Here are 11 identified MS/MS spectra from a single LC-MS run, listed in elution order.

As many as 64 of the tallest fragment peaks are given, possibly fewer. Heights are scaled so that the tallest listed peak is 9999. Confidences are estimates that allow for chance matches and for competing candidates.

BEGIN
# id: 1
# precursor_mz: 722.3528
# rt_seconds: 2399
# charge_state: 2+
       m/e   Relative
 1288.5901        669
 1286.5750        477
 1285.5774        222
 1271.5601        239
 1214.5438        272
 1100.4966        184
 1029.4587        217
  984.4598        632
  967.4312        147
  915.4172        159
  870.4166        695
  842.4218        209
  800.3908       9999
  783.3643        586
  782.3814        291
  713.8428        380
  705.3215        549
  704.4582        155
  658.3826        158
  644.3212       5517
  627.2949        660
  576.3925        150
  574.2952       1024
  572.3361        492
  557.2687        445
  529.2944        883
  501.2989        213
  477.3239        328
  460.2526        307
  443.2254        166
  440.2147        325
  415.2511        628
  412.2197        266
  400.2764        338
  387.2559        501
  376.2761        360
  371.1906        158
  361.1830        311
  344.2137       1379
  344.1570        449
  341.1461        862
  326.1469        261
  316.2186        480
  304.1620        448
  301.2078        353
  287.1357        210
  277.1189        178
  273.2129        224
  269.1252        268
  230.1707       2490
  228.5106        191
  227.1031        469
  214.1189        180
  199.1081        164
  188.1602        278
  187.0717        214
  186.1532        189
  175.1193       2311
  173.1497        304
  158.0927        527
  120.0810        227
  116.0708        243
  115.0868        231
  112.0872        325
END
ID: (+229.16)-NANDPENVGER
P(correct): 99%
Theoretical neutral mass: 1442.6953 Da
Organism: Saccharomyces cerevisiae
Fragment ions:
mz,ion
175.1193,y1
304.1620,y2
361.1830,y3
460.2526,y4
574.2952,y5
800.3908,y7
915.4172,y8
1029.4587,y9
1100.4966,y10
344.2137,b1
415.2511,b2
529.2944,b3
644.3212,b4
870.4166,b6
984.4598,b7
158.0927,y1-NH3
287.1357,y2-NH3
344.1570,y3-NH3
443.2254,y4-NH3
557.2687,y5-NH3
782.3814,y7-H2O
783.3643,y7-NH3
627.2949,b4-NH3
967.4312,b7-NH3
316.2186,a1
387.2559,a2
501.2989,a3
842.4218,a6
713.8428,p-NH3++
187.0717,int(GE)
199.1081,int(PE-CO)
214.1189,int(NV)
227.1031,int(PE)
341.1461,int(PEN)
440.2147,int(PENV)
112.0872,R-NH3 immonium
230.1707,cleaved tag

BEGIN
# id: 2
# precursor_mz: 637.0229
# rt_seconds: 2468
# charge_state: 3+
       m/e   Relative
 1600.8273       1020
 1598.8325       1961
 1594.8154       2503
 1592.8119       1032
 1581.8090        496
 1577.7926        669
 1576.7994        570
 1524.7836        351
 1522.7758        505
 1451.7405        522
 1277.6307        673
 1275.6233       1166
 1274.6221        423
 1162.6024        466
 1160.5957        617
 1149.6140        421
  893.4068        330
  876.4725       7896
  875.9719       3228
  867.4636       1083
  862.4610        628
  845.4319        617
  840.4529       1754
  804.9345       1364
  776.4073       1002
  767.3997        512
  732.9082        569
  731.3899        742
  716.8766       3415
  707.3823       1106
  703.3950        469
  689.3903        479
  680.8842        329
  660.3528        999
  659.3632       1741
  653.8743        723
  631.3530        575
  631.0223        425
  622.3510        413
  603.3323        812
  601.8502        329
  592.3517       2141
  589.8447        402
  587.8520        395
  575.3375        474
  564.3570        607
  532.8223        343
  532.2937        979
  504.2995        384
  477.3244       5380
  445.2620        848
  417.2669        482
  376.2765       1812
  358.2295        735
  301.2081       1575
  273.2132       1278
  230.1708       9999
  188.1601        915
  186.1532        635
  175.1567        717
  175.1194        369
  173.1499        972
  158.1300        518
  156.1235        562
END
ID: (+229.16)-AGSSAGANK(+229.16)DDTK(+229.16)
P(correct): 99%
Theoretical neutral mass: 1908.0521 Da
Organism: Saccharomyces cerevisiae
Fragment ions:
mz,ion
376.2765,y1
477.3244,y2
592.3517,y3
707.3823,y4
532.8223,y5++
589.8447,y6++
653.8743,y8++
689.3903,y9++
732.9082,y10++
804.9345,y12++
301.2081,b1
358.2295,b2
445.2620,b3
532.2937,b4
603.3323,b5
660.3528,b6
731.3899,b7
845.4319,b8
601.8502,b9++
659.3632,b10++
716.8766,b11++
767.3997,b12++
680.8842,y9-NH3++
273.2132,a1
417.2669,a3
504.2995,a4
575.3375,a5
703.3950,a7
631.0223,p-H2O+++
631.3530,p-NH3+++
230.1708,cleaved tag

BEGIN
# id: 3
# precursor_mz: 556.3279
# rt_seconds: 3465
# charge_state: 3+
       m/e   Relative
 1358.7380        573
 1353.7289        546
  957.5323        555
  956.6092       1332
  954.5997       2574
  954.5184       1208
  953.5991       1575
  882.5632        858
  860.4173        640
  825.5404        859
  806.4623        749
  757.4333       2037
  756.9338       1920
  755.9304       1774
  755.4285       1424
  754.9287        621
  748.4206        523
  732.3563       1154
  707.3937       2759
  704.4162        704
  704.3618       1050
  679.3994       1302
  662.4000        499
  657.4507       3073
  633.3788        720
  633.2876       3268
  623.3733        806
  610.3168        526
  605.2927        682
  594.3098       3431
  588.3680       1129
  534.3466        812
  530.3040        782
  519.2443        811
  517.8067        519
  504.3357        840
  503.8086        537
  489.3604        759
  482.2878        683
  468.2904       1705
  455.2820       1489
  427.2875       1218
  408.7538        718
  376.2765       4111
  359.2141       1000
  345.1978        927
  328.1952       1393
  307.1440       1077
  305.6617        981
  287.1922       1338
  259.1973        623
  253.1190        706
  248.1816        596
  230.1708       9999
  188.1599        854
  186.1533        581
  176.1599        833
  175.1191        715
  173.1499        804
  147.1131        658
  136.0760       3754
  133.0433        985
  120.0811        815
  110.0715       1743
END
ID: (+229.16)-DK(+229.16)NFAEQK(+229.16)
P(correct): 90%
Theoretical neutral mass: 1665.9659 Da
Organism: Saccharomyces cerevisiae
Fragment ions:
mz,ion
376.2765,y1
504.3357,y2
633.3788,y3
704.4162,y4
345.1978,b1
408.7538,b3++
482.2878,b4++
517.8067,b5++
120.0811,F immonium
230.1708,cleaved tag

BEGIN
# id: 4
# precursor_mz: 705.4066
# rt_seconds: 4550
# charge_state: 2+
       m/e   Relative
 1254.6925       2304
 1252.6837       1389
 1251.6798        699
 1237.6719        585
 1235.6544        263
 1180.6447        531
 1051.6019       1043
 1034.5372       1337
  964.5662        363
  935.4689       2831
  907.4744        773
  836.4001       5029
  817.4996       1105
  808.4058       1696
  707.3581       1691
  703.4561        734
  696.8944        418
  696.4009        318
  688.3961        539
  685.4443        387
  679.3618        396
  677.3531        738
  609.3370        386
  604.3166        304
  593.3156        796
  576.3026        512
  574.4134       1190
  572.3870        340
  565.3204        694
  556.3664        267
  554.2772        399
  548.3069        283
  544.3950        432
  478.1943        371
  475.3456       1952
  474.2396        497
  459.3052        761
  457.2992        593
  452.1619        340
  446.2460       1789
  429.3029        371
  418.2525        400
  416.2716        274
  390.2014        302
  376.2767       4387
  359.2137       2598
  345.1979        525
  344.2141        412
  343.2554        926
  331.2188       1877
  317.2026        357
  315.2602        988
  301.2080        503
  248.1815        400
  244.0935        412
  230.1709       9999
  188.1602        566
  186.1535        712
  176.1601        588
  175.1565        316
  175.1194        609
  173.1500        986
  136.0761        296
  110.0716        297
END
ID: (+229.16)-ESFNEVVK(+229.16)
P(correct): 99%
Theoretical neutral mass: 1408.7968 Da
Organism: Saccharomyces cerevisiae
Fragment ions:
mz,ion
376.2767,y1
475.3456,y2
574.4134,y3
703.4561,y4
817.4996,y5
964.5662,y6
1051.6019,y7
359.2137,b1
446.2460,b2
593.3156,b3
707.3581,b4
836.4001,b5
935.4689,b6
1034.5372,b7
685.4443,y4-H2O
331.2188,a1
418.2525,a2
565.3204,a3
679.3618,a4
808.4058,a5
907.4744,a6
696.4009,p-H2O++
696.8944,p-NH3++
244.0935,int(NE)
478.1943,int(SFNE)
230.1709,cleaved tag

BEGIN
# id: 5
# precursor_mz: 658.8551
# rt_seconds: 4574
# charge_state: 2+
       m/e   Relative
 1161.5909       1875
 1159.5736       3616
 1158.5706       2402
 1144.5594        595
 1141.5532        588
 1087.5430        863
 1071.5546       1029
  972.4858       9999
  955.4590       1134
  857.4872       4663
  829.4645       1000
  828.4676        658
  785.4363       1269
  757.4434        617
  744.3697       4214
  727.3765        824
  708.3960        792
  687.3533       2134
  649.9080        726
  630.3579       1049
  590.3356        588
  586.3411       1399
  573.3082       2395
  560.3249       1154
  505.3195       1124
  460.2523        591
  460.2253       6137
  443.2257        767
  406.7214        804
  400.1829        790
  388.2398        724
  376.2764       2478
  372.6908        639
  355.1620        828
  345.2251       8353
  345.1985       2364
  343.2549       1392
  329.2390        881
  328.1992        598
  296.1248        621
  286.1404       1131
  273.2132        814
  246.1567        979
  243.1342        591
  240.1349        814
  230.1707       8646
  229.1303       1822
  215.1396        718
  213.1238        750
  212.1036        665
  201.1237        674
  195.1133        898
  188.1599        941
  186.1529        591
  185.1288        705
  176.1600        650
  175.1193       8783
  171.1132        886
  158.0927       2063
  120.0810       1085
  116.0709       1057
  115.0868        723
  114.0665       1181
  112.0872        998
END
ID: (+229.16)-DDLNGLDVAR
P(correct): 99%
Theoretical neutral mass: 1315.6935 Da
Organism: Saccharomyces cerevisiae
Fragment ions:
mz,ion
175.1193,y1
246.1567,y2
345.2251,y3
460.2523,y4
630.3579,y6
857.4872,y8
345.1985,b1
460.2253,b2
573.3082,b3
687.3533,b4
744.3697,b5
972.4858,b7
1071.5546,b8
158.0927,y1-NH3
229.1303,y2-NH3
328.1992,y3-NH3
443.2257,y4-NH3
727.3765,y7-NH3
955.4590,b7-NH3
171.1132,int(GL)
286.1404,int(GLD)
400.1829,int(DLNG)
112.0872,R-NH3 immonium
230.1707,cleaved tag

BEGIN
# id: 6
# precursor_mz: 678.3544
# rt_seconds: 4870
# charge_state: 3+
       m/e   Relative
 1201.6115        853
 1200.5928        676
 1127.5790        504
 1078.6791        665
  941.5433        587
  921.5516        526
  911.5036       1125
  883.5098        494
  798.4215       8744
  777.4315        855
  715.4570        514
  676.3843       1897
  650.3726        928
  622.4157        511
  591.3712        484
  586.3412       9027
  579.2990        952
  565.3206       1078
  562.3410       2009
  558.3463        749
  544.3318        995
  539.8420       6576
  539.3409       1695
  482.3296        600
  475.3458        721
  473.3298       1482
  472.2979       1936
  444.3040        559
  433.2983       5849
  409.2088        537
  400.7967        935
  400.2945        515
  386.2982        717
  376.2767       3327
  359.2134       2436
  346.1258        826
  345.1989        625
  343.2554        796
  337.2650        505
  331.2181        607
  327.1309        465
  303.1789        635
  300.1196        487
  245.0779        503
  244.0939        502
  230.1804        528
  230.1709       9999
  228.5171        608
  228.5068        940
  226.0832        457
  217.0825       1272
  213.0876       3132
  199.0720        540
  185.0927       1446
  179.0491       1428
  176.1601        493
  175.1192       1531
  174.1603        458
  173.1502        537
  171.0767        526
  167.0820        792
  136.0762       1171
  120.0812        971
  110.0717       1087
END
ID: (+229.16)-ELNPDITDETNEGK(+229.16)
P(correct): 99%
Theoretical neutral mass: 2032.0366 Da
Organism: Saccharomyces cerevisiae
Fragment ions:
mz,ion
376.2767,y1
433.2983,y2
562.3410,y3
676.3843,y4
777.4315,y5
359.2134,b1
472.2979,b2
586.3412,b3
798.4215,b5
911.5036,b6
1127.5790,b8
544.3318,y3-H2O
331.2181,a1
444.3040,a2
558.3463,a3
883.5098,a6
185.0927,int(PD-CO)
199.0720,int(TD-H2O)
213.0876,int(PD)
217.0825,int(TD)
226.0832,int(NE-H2O)
244.0939,int(NE)
245.0779,int(DE)
327.1309,int(NPD)
346.1258,int(TDE)
230.1709,cleaved tag

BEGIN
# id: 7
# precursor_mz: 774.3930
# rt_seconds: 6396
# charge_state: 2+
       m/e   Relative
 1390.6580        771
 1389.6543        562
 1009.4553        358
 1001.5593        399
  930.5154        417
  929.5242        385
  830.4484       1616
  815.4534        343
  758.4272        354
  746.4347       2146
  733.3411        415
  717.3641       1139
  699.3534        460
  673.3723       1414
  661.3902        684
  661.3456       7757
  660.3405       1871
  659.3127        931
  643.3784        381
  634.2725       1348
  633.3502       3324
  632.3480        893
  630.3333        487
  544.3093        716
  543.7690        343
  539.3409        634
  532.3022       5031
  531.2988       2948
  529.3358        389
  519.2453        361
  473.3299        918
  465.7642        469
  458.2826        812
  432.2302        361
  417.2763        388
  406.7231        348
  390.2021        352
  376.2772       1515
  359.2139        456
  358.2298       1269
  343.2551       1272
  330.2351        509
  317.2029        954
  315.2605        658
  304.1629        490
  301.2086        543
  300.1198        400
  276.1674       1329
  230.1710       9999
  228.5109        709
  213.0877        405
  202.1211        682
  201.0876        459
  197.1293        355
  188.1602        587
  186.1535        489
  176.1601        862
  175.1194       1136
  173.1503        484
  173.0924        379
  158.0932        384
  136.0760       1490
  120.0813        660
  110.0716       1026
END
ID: (+229.16)-C(+57.02)EDVFEYK(+229.16)
P(correct): 90%
Theoretical neutral mass: 1546.7743 Da
Organism: Saccharomyces cerevisiae
Fragment ions:
mz,ion
376.2772,y1
539.3409,y2
815.4534,y4
390.2021,b1
519.2453,b2
634.2725,b3
733.3411,b4
1009.4553,b6
120.0813,F immonium
136.0760,Y immonium
230.1710,cleaved tag

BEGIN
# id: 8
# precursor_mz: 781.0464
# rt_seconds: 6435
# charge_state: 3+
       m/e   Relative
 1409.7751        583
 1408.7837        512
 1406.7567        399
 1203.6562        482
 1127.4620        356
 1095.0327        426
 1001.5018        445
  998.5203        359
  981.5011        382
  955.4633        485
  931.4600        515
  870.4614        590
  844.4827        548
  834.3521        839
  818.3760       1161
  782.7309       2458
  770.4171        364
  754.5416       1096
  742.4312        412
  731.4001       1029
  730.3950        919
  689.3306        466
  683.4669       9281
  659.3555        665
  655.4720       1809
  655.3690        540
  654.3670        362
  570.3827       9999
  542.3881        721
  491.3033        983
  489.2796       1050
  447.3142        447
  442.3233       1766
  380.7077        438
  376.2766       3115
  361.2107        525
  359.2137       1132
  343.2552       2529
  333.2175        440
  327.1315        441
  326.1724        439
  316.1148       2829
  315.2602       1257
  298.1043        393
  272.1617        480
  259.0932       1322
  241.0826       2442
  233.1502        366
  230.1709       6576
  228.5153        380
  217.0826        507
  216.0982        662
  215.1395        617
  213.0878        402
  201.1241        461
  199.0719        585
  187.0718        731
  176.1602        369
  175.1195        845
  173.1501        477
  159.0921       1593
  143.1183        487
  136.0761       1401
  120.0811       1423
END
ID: (+42.01)-SEGITDIEESQIQTNYDK(+229.16)
P(correct): 90%
Theoretical neutral mass: 2340.1172 Da
Organism: Saccharomyces cerevisiae
Fragment ions:
mz,ion
376.2766,y1
491.3033,y2
654.3670,y3
259.0932,b2
316.1148,b3
241.0826,b2-H2O
298.1043,b3-H2O
136.0761,Y immonium
230.1709,cleaved tag

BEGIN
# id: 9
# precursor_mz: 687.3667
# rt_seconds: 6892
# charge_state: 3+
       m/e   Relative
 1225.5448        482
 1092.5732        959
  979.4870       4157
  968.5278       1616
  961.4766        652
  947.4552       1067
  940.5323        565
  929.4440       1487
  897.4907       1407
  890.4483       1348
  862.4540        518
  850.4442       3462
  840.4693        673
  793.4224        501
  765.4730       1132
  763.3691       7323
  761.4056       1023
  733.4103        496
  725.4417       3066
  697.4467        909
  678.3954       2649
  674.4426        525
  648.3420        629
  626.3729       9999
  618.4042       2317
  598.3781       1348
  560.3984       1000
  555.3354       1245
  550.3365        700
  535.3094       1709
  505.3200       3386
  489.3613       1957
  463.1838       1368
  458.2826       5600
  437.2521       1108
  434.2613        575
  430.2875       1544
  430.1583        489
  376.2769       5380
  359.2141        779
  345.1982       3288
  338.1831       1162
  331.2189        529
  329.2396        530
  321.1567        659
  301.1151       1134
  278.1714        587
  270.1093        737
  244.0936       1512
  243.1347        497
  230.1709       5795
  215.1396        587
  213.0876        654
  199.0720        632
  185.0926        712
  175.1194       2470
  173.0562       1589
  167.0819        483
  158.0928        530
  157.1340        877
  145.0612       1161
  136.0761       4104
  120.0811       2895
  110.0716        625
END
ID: (+229.16)-GFTPEEPDGLNNALK(+229.16)
P(correct): 90%
Theoretical neutral mass: 2059.0992 Da
Organism: Saccharomyces cerevisiae
Fragment ions:
mz,ion
376.2769,y1
489.3613,y2
560.3984,y3
674.4426,y4
434.2613,b2
535.3094,b3
761.4056,b5
890.4483,b6
733.4103,a5
862.4540,a6
120.0811,F immonium
230.1709,cleaved tag
Likely interfering peptide: (+229.16)-ETSTDPSYDAFLEK(+229.16) [z=3] - y2 505.3200, y3 618.4042, b4 648.3420, b5 763.3691, y4 765.4730, b7 947.4552, b9 1225.5448

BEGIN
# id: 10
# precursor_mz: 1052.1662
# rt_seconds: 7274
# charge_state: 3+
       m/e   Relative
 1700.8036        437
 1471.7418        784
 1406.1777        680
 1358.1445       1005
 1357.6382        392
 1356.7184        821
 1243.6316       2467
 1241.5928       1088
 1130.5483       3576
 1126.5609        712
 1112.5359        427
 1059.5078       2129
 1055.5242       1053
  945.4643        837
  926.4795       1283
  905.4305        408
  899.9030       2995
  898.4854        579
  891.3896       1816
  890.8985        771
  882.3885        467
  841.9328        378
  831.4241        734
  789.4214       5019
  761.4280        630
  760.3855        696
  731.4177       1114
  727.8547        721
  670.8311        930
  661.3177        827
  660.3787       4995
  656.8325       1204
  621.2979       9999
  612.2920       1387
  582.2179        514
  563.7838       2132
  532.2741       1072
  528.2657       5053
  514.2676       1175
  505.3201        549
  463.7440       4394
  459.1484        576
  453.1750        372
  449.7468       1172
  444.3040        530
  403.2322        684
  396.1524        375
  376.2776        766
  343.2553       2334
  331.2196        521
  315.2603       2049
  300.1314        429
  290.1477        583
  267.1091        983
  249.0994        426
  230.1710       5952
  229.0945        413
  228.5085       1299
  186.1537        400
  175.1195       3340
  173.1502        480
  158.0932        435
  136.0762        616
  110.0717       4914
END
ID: (+229.16)-TLTDEHEADVNNDDIIANNAVEEIDR
P(correct): 99%
Theoretical neutral mass: 3153.4901 Da
Organism: Saccharomyces cerevisiae
Fragment ions:
mz,ion
175.1195,y1
290.1477,y2
403.2322,y3
532.2741,y4
661.3177,y5
760.3855,y6
831.4241,y7
945.4643,y8
1059.5078,y9
1130.5483,y10
1243.6316,y11
1356.7184,y12
1471.7418,y13
1700.8036,y15
331.2196,b1
444.3040,b2
660.3787,b4
789.4214,b5
926.4795,b6
463.7440,b6++
1055.5242,b7
528.2657,b7++
1126.5609,b8
563.7838,b8++
1241.5928,b9
621.2979,b9++
670.8311,b10++
727.8547,b11++
899.9030,b14++
158.0932,y1-NH3
514.2676,y4-H2O
1112.5359,y10-H2O
612.2920,b9-H2O++
890.8985,b14-H2O++
891.3896,b14-NH3++
761.4280,a5
898.4854,a6
229.0945,int(NN)
249.0994,int(EH-H2O)
267.1091,int(EH)
300.1314,int(ANN)
396.1524,int(EHE)
453.1750,int(HEAD)
459.1484,int(NNDD)
110.0717,H immonium
230.1710,cleaved tag

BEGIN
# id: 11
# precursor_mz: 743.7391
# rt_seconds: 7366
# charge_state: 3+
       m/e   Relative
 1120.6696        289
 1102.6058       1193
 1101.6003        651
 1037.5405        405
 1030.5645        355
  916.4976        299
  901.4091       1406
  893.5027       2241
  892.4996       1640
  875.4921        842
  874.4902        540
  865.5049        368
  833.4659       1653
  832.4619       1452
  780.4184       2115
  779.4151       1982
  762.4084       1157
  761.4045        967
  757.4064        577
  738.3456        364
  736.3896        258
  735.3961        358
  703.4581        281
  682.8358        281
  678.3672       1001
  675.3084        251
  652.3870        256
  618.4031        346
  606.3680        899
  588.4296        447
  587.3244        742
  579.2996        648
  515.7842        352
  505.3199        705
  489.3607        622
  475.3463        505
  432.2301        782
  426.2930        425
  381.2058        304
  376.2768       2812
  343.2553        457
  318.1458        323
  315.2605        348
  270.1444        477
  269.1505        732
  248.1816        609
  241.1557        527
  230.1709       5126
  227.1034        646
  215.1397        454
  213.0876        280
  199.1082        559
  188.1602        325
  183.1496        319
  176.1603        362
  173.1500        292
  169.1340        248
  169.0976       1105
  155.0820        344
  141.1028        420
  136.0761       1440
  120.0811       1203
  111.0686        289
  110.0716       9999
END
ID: (+229.16)-SDFVTLHVPATPETEK(+229.16)
P(correct): 98%
Theoretical neutral mass: 2228.2094 Da
Fragment ions:
mz,ion
376.2768,y1
505.3199,y2
606.3680,y3
832.4619,y5
1101.6003,y8
432.2301,b2
579.2996,b3
678.3672,b4
779.4151,b5
892.4996,b6
761.4045,b5-H2O
874.4902,b6-H2O
141.1028,int(PA-CO)
169.0976,int(PA)
199.1082,int(TP)
215.1397,int(TL)
227.1034,int(PE)
270.1444,int(PAT)
110.0716,H immonium
120.0811,F immonium
230.1709,cleaved tag

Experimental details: The biological source of the sample is Saccharomyces cerevisiae. The study asks which nuclear proteins change in abundance in the earliest stages of replicative aging in budding yeast. Nuclei from young daughter cells (about 0-2 generations) and moderately aged mother cells (about 6-7 generations) from mini-chemostat aging devices were compared by TMT proteomics, with 5 biological replicates per group multiplexed together. Sample details: strain: BY4743 (diploid); material: isolated nuclei. The protein sample was treated with trypsin for digestion. The mass spectrometer used for acquisition was Q Exactive.